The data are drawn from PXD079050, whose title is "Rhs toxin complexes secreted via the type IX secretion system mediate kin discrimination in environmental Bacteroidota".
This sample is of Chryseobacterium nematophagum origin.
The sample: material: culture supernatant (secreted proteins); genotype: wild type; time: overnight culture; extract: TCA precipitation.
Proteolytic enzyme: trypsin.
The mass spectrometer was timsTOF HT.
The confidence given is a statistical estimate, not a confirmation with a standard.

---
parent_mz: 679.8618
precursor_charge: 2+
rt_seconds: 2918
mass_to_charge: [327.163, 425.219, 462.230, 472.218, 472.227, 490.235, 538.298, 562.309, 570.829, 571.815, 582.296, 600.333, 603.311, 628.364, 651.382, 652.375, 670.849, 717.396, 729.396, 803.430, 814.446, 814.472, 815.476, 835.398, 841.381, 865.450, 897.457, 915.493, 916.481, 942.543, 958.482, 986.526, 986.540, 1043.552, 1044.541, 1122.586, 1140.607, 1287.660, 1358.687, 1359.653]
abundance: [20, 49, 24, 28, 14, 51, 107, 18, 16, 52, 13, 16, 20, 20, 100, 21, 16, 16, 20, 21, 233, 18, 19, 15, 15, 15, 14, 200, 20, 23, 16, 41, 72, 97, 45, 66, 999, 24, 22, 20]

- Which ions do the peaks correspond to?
    425.22 y3+
  538.30 y4+
  651.38 y5+
  814.45 y6+
  915.49 y7+
  986.53 y8+
  1043.55 y9+
  1140.61 y10+
  1122.59 y10-H2O+
  670.85 p-H2O++
  603.31 int(PGATYI)

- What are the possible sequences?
  AFPGATYILSYR - firm, 99%

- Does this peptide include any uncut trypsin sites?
  None.

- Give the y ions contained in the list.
  y3, y4, y5, y6, y7, y8, y9 and y10.

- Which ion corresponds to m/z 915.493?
  At m/z 915.493 the ion is y7+, which denotes the last 7 residues (TYILSYR), charge 1+.

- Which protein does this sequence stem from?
  T9SS C-terminal target domain-containing protein (D1631_17415, A0A3M7TKL3), residues 1202 to 1213 (other genes whose proteins hold it: 1).